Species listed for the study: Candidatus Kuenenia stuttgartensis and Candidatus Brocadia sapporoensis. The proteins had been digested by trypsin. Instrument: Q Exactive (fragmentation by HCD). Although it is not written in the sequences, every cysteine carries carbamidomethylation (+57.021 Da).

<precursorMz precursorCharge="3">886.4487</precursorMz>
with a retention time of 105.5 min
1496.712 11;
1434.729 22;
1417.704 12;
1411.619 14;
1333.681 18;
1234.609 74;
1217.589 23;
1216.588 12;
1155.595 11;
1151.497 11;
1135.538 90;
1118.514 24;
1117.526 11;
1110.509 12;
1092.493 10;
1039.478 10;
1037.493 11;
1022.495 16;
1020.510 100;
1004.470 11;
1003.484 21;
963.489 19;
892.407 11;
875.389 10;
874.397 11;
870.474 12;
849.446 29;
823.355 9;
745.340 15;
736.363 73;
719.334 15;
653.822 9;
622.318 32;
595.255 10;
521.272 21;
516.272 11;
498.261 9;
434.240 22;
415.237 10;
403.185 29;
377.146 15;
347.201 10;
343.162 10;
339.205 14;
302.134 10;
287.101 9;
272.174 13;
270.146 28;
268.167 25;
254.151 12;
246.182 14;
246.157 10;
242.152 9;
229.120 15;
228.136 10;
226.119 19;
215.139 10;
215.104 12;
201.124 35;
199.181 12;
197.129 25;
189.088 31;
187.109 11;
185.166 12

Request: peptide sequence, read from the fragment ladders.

Taking the precursor at m/z 886.4487 with its charge of 3+, we get a neutral mass of 2656.324 Da.

y series (read from the C-terminus; start 19.018, water plus a proton):
y2 246.157: +227.139 = possibly A + R, or L/I + N, or Q + V
y3 347.201: +101.044 = T
y4 434.240: +87.039 = S
y5 521.272: +87.032 = S
y6 622.318: +101.046 = T
y7 736.363: +114.045 = N
y8 849.446: +113.083 = L/I
y9 963.489: +114.043 = N
y10 1020.510: +57.021 = G
y11 1135.538: +115.028 = D
y12 1234.609: +99.071 = V
y13 1333.681: +99.072 = V
y14 1434.729: +101.048 = T
Difference between MH+ and the last y ion: 1222.60 = a gap of unknown composition

With a proton (1.007) as the starting point, the b ladder from the N-terminus reads:
b2 189.088: +188.081 = possibly G + M, or S + T
b4 403.185: +214.097 = possibly D + V
b5 516.272: +113.087 = L/I
b7 745.340: +229.068 = possibly D + N
b8 892.407: +147.067 = F
b9 1039.478: +147.071 = F
b10 1110.509: +71.031 = A

Given the precursor mass, the b ion at 1110.509 and the y ion at 1434.729 break bonds that are 113.10 apart: L/I

Combined: <gap 188.081><gap 214.097>L<gap 229.068>FFALTVVDGNLNTSST<gap 227.139>. These steps give only the mass of each gap. Read L as L or I.

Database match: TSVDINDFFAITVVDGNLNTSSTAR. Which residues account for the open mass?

TS weighs 188.080, for the gap of 188.081.
VD weighs 214.095, for the gap of 214.097.
ND weighs 229.070, for the gap of 229.068.
AR weighs 227.138, for the gap of 227.139.
Peptide mass: 2656.298 Da (calculated).

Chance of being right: 99%
Peak annotations: internal-SV at 187.11; b(2) at 189.09; internal-IT-18 at 197.13; internal-TV at 201.12; internal-VD at 215.10; internal-IT at 215.14; internal-IN at 228.14; internal-DI at 229.12; y(2) at 246.16; b(3)-18 at 270.15; internal-DGN at 287.10; internal-SVD at 302.13; internal-DIN at 343.16; y(3) at 347.20; internal-NDF at 377.15; b(4) at 403.19; y(4) at 434.24; b(5)-18 at 498.26; b(5) at 516.27; y(5) at 521.27; y(6) at 622.32; y(7)-17 at 719.33; y(7) at 736.36; b(7) at 745.34; y(8) at 849.45; b(8)-18 at 874.40; b(8)-17 at 875.39; b(8) at 892.41; y(9) at 963.49; y(10)-17 at 1003.48; y(10) at 1020.51; b(9) at 1039.48; b(10) at 1110.51; y(11)-18 at 1117.53; y(11)-17 at 1118.51; y(11) at 1135.54; y(12)-18 at 1216.59; y(12)-17 at 1217.59; y(12) at 1234.61; y(13) at 1333.68; y(14)-17 at 1417.70; y(14) at 1434.73